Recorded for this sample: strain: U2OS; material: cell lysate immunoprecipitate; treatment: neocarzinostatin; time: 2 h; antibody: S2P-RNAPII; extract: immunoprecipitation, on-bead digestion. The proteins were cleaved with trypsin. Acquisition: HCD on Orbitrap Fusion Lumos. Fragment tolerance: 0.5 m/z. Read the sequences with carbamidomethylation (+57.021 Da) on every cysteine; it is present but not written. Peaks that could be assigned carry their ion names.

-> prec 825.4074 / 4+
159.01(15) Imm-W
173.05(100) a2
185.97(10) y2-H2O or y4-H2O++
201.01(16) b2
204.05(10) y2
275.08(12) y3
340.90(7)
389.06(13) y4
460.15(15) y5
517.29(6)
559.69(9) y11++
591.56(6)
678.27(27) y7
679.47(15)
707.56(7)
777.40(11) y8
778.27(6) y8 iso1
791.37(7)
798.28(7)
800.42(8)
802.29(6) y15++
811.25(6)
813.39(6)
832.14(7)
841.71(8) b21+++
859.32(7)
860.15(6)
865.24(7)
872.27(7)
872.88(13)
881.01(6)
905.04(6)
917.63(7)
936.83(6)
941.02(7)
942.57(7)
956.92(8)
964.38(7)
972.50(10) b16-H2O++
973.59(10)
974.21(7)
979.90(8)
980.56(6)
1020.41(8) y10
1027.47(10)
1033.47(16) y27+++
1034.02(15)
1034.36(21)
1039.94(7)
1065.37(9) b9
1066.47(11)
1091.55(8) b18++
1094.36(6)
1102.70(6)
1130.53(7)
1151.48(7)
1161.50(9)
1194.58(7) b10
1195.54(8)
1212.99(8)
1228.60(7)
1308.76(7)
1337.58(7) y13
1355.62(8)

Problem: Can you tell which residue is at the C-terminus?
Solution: Lysine, i.e. K.

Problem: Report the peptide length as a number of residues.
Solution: A total of 29 residues.

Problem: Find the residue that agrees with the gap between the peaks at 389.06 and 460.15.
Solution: The gap is 71.09, which matches alanine (A), residue mass 71.04.

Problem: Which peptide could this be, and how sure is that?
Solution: SIYGERFPDENFKLKHYGPGWVSMANAGK, firm, 99%

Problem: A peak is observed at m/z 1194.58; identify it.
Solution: The peak at m/z 1194.58 is assigned to b10, which represents the first 10 residues (SIYGERFPDE), charge 1+.